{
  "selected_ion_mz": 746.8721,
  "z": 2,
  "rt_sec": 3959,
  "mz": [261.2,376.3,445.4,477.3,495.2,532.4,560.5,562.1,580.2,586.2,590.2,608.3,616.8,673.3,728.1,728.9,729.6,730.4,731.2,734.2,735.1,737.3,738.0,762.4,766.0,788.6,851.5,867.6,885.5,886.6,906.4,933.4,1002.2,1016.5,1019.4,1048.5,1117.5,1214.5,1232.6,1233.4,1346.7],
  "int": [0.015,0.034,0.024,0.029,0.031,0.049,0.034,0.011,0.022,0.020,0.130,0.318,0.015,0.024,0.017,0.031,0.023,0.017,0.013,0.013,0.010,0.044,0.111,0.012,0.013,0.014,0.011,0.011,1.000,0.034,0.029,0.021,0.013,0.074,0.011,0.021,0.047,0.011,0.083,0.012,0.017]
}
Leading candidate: FLDTMPDIDGQLK
How sure: 99%
Next best: none
Mods: none | Theoretical neutral mass: 1491.7279 Da | Backbone bonds with an ion: 6 of 12 | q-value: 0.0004 | Neutral mass: 1491.730 Da | Stretches of unproven order: F1-L2, P6-I8, G10-K13
Explained peaks: 445.4 (y4), 560.5 (y5), 885.5 (y8), 1016.5 (y9), 1117.5 (y10), 1232.6 (y11), 376.3 (b3), 477.3 (b4), 608.3 (b5), 933.4 (b8), 1048.5 (b9), 1214.5 (y11-H2O), 590.2 (b5-H2O), 580.2 (a5), 738.0 (precursor-H2O^2+), 886.6 (y8 iso1), 1233.4 (y11 iso1)

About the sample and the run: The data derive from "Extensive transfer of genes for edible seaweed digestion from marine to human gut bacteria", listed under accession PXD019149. The sample material stems from Bacteroides thetaiotaomicron. Bacteroides thetaiotaomicron strain 3731 was grown on seaweed-derived carrageenan or galactose as the sole carbon source, in triplicate. Soluble, secreted and membrane proteomes were enriched and analysed by LC-MS/MS to find proteins used in seaweed polysaccharide degradation. Sample conditions: strain: 3731. enzyme=trypsin. Acquisition details: instrument LTQ Orbitrap Classic, fragmentation CID. Expect fragment mass errors of up to 0.5 m/z.